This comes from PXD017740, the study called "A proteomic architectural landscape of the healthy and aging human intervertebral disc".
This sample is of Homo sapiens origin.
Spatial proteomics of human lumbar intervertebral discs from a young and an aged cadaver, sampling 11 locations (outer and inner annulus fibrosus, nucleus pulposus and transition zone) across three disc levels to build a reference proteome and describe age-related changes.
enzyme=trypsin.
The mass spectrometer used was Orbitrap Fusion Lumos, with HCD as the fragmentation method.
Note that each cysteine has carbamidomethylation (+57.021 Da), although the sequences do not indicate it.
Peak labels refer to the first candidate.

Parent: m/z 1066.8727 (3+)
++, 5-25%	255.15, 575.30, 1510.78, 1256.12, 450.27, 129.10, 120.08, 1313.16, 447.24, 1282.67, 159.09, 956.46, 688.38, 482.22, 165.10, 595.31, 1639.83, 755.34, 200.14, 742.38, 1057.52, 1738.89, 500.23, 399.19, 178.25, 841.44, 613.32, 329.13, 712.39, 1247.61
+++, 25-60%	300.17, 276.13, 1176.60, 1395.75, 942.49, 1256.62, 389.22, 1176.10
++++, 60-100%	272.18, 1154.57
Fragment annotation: 450.27 y4, 742.38 y6, 841.44 y7, 942.49 y8, 1057.52 y9, 1154.57 y10, 1282.67 y11, 1395.75 y12, 1510.78 y13, 1639.83 y14, 1738.89 y15, 1176.10 y21²⁺, 1256.12 y22²⁺, 300.17 b2, 447.24 b3, 575.30 b4, 688.38 b5, 129.10 y1-H2O, 1247.61 y22-NH3²⁺, 272.18 a2, 276.13 internal-FQ, 329.13 internal-CPA, 389.22 internal-IFQ, 399.19 internal-PATE, 500.23 internal-PATET, 613.32 internal-PATETI, 120.08 imm(F), 159.09 imm(W), 1176.60 y21²⁺+i, 1256.62 y22²⁺+i
Best match: WIFQICPATETIVEN(+0.98)LKPN(+0.98)TVYEFGVK
ID confidence: 98%
Modifications: deamidation on N15 and deamidation on N19
Mass error: -1.0 ppm
Matched intensity: 86%
Bond coverage: 16 of 26
Protein's organism: Homo sapiens
Observed mass: 3197.596 Da